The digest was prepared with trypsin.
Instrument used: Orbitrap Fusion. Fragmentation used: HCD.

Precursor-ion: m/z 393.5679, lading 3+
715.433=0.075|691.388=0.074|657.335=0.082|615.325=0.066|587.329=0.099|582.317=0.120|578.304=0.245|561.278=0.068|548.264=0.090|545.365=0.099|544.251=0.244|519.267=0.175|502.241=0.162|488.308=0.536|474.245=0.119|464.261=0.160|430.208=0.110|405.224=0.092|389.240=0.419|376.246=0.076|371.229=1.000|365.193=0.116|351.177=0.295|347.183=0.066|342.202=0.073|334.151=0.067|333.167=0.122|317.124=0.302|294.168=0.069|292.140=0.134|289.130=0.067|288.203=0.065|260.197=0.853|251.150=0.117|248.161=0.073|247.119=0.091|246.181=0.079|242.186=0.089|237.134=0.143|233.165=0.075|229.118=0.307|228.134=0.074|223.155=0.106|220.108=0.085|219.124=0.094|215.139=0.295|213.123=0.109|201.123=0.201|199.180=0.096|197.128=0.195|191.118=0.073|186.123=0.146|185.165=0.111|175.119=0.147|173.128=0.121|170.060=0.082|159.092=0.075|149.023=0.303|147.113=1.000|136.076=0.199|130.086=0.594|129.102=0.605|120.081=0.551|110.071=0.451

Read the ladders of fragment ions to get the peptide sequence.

The uncharged mass of the precursor at m/z 393.5679 (3+) is 1177.682 Da.

y series | from C-terminus | start H2O + H+ (19.018):
y1 147.113: +128.095 = K
y2 260.197: +113.084 = L/I
y3 389.240: +129.043 = E
y4 488.308: +99.068 = V
y6 715.433: +227.125 = a gap that fits A + R, or L/I + N, or Q + V (order open)
From: last y ion; to: whole peptide (MH+); difference: 463.26 = residues not identified by this step

The b ions, taken from the N-terminus, build up from a proton (1.007):
b 351.177: +350.170 = residues not identified by this step
b 464.261: +113.084 = L/I
b 578.304: +114.043 = N
b 691.388: +113.084 = L/I

These singly charged ions give only part of the sequence: [gap 350.170]LNLVELK. Any L could be I.

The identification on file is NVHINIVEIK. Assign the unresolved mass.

The gap of 350.170 is NVH, calculated 350.170.
Its calculated mass is 1177.682 Da, and the precursor gives 1177.682.

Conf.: almost certain
Identified fragments:
imm. H 110.07
y1-H2O+ 129.10
y1-NH3+ 130.09
y1+ 147.11
a2+ 186.12
int VE-CO 201.12
int HI-CO 223.16
int IN 228.13
int VE 229.12
int VH 237.13
y2-H2O+ 242.19
int HI 251.15
y2+ 260.20
b3-H2O+ 333.17
b3-NH3+ 334.15
int IVE 342.20
b3+ 351.18
int HIN 365.19
y3-H2O+ 371.23
y3+ 389.24
b4+ 464.26
y4+ 488.31
b5-NH3+ 561.28
b5+ 578.30
b6+ 691.39
y6+ 715.43